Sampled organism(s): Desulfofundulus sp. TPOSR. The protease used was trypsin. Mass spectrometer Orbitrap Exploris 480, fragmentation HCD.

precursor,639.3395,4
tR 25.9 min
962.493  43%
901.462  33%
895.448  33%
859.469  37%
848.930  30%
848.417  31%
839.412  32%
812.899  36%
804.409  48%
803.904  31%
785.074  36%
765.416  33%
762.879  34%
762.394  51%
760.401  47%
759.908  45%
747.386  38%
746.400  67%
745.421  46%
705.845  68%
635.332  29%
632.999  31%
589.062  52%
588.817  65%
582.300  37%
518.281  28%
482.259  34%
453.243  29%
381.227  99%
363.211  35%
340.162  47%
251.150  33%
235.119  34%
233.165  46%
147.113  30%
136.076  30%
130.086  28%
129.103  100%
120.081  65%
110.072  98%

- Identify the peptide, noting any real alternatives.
  #1 TTHLAQLMGDRGEITALDIHPHK - 0.99

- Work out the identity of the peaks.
  110.072 imm H, 129.103 y1-18, 130.086 y1-17, 147.113 y1, 235.119 int(HP), 251.150 int(HL), 340.162 b3, 363.211 y3-18, 381.227 y3, 453.243 b4, 518.281 y4, 705.845 b13(2+), 746.400 y6, 762.394 b14(2+), 765.416 b7, 803.904 b15-18(2+), 804.409 b15-17(2+), 812.899 b15(2+), 839.412 b16-18(2+), 848.417 b16(2+), 859.469 y7, 895.448 y16(2+), 962.493 b18(2+)